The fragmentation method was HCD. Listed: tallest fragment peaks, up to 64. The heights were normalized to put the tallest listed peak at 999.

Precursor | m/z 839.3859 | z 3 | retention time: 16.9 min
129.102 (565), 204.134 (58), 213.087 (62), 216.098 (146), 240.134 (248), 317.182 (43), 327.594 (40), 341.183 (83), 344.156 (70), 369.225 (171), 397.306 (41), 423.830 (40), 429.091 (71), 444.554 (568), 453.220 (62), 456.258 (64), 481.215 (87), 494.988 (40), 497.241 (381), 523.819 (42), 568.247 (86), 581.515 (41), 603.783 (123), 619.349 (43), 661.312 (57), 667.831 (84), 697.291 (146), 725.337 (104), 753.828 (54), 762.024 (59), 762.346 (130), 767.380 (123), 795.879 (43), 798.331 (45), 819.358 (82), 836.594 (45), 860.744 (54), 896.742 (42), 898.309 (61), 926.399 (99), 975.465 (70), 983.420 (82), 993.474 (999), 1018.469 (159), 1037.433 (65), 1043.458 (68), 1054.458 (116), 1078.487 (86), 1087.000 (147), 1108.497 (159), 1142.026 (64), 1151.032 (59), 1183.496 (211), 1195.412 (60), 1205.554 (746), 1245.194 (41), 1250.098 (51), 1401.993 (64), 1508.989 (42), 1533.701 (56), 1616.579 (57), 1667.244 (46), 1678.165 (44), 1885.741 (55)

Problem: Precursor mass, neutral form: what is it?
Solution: The value is 2515.136 Da, the product of (m/z − 1.00728) and 3.

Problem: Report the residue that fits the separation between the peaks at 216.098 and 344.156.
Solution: The distance between the peaks is 128.058, which fits the residue mass of glutamine (Q), 128.059.

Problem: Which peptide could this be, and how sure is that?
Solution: SQQHSETQGAEKPDPESSHSPPR (99%)

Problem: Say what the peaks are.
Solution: 369.225: y3; 456.258: y4; 767.380: y7; 993.474: y9; 497.241: y9(2+); 1108.497: y10; 1205.554: y11; 795.879: y15(2+); 1018.469: y19(2+); 1087.000: y20(2+); 1151.032: y21(2+); 216.098: b2; 344.156: b3; 481.215: b4; 568.247: b5; 697.291: b6; 798.331: b7; 926.399: b8; 983.420: b9; 1054.458: b10; 1183.496: b11; 762.346: b14(2+); 975.465: y9-H2O; 1078.487: y20-NH3(2+); 1142.026: y21-H2O(2+); 1037.433: b10-NH3; 753.828: b14-NH3(2+); 453.220: a4; 213.087: internal PD; 341.183: internal KPD

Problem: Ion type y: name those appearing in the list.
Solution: y3, y4, y7, y9, y10, y11, y15, y19, y20 and y21.

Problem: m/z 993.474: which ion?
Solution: mz=993.474; ion=y9; description=the last 9 residues (PESSHSPPR), charge 1+